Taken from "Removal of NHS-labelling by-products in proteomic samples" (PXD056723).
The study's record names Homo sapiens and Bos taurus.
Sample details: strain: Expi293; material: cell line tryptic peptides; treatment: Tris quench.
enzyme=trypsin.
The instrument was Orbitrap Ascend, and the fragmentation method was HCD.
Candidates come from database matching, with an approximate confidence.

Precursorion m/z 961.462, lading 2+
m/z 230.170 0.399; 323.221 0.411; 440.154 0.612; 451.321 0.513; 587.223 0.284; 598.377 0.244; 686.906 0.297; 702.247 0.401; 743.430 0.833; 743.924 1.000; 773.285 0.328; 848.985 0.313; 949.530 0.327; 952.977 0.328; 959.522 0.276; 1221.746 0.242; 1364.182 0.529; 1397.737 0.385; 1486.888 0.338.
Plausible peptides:
- (+42.01)-MEHFDASLSTYFK(+304.21), secure
Mods: acetylation on the N-terminus and a TMTpro tag on K13
Formula: C82[13C]7H129N17[15N]2O26S
Cleavages seen: 7 of 12
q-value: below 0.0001
Source protein: Very long chain fatty acid elongase 5 (ELOVL5, Q9NYP7)
Residues: 1-13
Protein's organism: Homo sapiens
Neutral mass: 1920.909 Da
Residues the ladder does not order: M1-H3, S7-L8, S9-Y11
Explained peaks: 440.154 (b3) | 451.321 (y1) | 587.223 (b4) | 598.377 (y2) | 702.247 (b5) | 743.430 (y3-H2O) | 773.285 (b6) | 949.530 (y5)